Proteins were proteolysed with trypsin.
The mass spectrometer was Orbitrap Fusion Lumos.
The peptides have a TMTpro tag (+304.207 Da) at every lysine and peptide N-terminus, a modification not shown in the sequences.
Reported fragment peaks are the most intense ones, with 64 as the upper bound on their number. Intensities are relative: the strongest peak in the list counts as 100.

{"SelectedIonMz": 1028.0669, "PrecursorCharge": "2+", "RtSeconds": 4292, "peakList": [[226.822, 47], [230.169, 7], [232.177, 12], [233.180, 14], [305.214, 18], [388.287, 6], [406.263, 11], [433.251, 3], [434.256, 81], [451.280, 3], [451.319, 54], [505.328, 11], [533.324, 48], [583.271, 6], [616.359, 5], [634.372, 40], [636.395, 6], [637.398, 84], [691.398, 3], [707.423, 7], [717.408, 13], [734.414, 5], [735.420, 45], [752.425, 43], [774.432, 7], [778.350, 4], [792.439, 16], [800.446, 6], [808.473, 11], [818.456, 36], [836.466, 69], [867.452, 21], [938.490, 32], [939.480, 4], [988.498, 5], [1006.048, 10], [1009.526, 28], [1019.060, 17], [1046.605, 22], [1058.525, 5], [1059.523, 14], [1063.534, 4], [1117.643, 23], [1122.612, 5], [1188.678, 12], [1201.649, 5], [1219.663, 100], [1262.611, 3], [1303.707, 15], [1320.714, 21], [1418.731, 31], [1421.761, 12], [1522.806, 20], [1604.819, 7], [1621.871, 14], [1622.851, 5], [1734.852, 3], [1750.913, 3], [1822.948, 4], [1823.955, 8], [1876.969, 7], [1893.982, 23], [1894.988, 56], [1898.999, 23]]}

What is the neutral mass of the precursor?
Taking the proton mass 1.00728 off the m/z and then multiplying by 2 gives 2054.119 Da.

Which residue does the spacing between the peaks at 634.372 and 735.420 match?
A residue mass of 101.048, that of threonine (T), matches the observed gap of 101.048.

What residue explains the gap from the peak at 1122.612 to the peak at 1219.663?
That is a gap of 97.051, so it matches proline (P) (residue mass 97.053).

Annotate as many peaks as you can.
y1 at 451.319 | y2 at 637.398 | y3 at 752.425 | y4 at 867.452 | y5 at 938.490 | y6 at 1009.526 | y7 at 1122.612 | y8 at 1219.663 | y9 at 1320.714 | y10 at 1421.761 | y11 at 1522.806 | y12 at 1621.871 | b1 at 434.256 | b2 at 533.324 | b3 at 634.372 | b4 at 735.420 | b5 at 836.466 | b7 at 1046.605 | b8 at 1117.643 | b9 at 1188.678 | b10 at 1303.707 | b11 at 1418.731 | b12 at 1604.819 | y3-H2O at 734.414 | y8-H2O at 1201.649 | b3-H2O at 616.359 | b4-H2O at 717.408 | b5-H2O at 818.456 | a1 at 406.263 | a2 at 505.328 | a4 at 707.423 | a5 at 808.473 | precursor-H2O^2 at 1019.060 | internal-PLAADD at 583.271 | cleaved tag at 305.214

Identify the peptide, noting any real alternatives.
EVTTTPLAADDWK - very strong, 99%

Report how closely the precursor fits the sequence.
The calculated m/z is 1028.0663, so the error is +0.5 ppm.

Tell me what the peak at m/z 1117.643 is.
m/z 1117.643 is identified as b8, representing the first 8 residues (EVTTTPLA), charge 1+.

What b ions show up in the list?
b1, b2, b3, b4, b5, b7, b8, b9, b10, b11 and b12.

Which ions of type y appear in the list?
y1, y2, y3, y4, y5, y6, y7, y8, y9, y10, y11 and y12.